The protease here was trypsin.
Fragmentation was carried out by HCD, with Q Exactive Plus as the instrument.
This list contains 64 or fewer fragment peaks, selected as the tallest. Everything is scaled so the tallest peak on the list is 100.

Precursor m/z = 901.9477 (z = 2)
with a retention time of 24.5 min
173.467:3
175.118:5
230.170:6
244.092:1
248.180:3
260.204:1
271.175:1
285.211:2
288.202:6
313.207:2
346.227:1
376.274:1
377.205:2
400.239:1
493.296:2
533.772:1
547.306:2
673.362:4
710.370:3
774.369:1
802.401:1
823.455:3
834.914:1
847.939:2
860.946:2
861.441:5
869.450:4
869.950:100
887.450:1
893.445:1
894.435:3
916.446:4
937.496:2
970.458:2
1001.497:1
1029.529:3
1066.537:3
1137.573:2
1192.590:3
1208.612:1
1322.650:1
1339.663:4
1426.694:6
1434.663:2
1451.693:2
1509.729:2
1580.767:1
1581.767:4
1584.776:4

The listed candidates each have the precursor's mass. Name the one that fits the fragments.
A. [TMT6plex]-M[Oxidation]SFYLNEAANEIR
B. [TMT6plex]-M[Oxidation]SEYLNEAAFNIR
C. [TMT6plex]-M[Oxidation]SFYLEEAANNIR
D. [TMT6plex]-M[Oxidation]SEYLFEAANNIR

Answer: A, [TMT6plex]-M[Oxidation]SFYLNEAANEIR. Looking at matched b and y ions, we get 13 for A, 5 for B, 10 for C and 5 for D.

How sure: 99%
Peaks accounted for: 175.118 = y1; 288.202 = y2; 673.362 = y6; 802.401 = y7; 916.446 = y8; 1029.529 = y9; 1192.590 = y10; 1339.663 = y11; 1426.694 = y12; 377.205 = b1; 774.369 = b4; 887.450 = b5; 1001.497 = b6; 271.175 = y2-NH3; 400.239 = b2-CH4SO; 547.306 = b3-CH4SO; 710.370 = b4-CH4SO; 823.455 = b5-CH4SO; 937.496 = b6-CH4SO; 1066.537 = b7-CH4SO; 1137.573 = b8-CH4SO; 1208.612 = b9-CH4SO; 1322.650 = b10-CH4SO; 1451.693 = b11-CH4SO; 869.950 = parent-CH4SO++; 230.170 = cleaved tag